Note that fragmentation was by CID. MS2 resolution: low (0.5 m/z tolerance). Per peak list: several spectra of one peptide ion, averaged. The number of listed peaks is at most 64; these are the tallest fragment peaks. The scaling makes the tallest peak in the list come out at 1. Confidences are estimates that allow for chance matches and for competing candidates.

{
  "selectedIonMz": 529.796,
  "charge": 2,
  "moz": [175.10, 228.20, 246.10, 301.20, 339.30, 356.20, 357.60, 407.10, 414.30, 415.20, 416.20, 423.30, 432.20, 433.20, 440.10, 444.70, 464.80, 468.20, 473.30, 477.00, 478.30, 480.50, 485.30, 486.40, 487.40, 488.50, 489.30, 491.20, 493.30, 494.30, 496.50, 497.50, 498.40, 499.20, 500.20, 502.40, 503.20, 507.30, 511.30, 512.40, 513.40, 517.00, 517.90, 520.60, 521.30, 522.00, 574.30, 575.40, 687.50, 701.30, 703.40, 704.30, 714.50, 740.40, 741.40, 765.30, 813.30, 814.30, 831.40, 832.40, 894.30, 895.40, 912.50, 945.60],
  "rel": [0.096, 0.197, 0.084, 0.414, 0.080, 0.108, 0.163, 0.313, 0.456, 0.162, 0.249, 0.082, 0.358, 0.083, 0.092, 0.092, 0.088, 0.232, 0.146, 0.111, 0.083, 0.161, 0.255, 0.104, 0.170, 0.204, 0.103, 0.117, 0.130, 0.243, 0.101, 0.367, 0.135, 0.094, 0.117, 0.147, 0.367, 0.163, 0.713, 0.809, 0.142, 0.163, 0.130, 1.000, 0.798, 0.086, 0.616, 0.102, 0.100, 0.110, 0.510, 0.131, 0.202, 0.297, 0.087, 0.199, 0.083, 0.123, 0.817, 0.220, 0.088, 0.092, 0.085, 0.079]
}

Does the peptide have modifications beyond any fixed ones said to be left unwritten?
Negative.

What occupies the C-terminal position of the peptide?
K, that is, lysine.

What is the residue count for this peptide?
The peptide has 10 residues.

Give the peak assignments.
b2 at 228.20 | y2 at 246.10 | b3-NH3 at 339.30 | b3 at 356.20 | y8++ at 416.20 | y4 at 432.20 | y4 isotope at 433.20 | b4-NH3 at 468.20 | y9++ at 473.30 | b4 at 485.30 | b4 isotope at 486.40 | y5 at 503.20 | precursor-H2O++ at 520.60 | y6 at 574.30 | y6 isotope at 575.40 | y7 at 703.40 | y7 isotope at 704.30 | b7 at 714.50 | b8 at 813.30 | y8 at 831.40 | y8 isotope at 832.40 | b9-NH3 at 895.40 | b9 at 912.50 | y9 at 945.60

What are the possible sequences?
LNQEAASVVK
P(correct): 99%

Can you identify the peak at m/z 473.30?
Ion: y9++. m/z: 473.30. Corresponds to the last 9 residues (NQEAASVVK), charge 2+.

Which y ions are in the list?
y2, y4, y5, y6, y7, y8 and y9.

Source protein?
DNA-directed RNA polymerase III subunit rpc3 (rpc82, Q9C106), residues 102 to 111.

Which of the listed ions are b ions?
b2, b3, b4, b7, b8 and b9.